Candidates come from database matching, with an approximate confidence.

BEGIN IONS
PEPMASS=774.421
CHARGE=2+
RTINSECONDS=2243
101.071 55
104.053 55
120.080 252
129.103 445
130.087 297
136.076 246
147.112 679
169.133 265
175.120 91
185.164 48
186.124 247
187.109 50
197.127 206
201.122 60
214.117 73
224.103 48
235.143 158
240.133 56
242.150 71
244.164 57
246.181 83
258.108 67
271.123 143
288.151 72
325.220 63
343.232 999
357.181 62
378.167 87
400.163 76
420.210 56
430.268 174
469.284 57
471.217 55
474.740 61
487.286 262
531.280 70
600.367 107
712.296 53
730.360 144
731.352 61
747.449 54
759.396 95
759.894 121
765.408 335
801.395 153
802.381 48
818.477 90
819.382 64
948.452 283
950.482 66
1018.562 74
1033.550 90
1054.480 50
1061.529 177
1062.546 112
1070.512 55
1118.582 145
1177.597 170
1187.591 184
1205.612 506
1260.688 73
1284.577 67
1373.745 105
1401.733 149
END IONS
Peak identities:
147.11	y1
246.18	y2
343.23	y3
430.27	y4
487.29	y5
600.37	y6
747.45	y7
818.48	y8
1018.56	y10
1260.69	y12
288.15	b2
730.36	b6
801.40	b7
948.45	b8
474.74	b8^2
1061.53	b9
531.28	b9^2
1118.58	b10
1205.61	b11
1401.73	b13
129.10	y1-H2O
130.09	y1-NH3
469.28	y5-H2O
271.12	b2-NH3
400.16	b3-NH3
1187.59	b11-H2O
1033.55	a9
765.41	precursor-H2O^2
169.13	int PV-CO
197.13	int PV
104.05	imm M
120.08	imm F
Potential peptides:
* MREIAEAFLGSPVK: almost certain
Molecular formula: C69H114N18O20S
Calculated monoisotopic mass: 1546.8177 Da
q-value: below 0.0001
Neutral mass: 1546.827 Da
Order not fixed by the main ion series: M1-R2, E3-I4, A5-E6

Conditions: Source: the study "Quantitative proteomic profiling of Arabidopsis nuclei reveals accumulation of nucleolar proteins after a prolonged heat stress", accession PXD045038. Biological source: Arabidopsis thaliana. The study asks how heat stress changes the nuclear proteome of Arabidopsis seedlings. Nuclei were isolated from 15-day-old Col-0 seedlings at 22 °C, after 37 °C for 4 h or 24 h, and after 24 h recovery at 22 °C, with three biological replicates each, and analysed by label-free quantification. Recorded for this sample: strain: Col-0; material: seedling nuclei; time: 15-day-old seedlings; medium: MS medium with 1% sucrose; extract: nuclear protein extract. The peptides result from digestion with trypsin. Source instrument: Q Exactive Plus.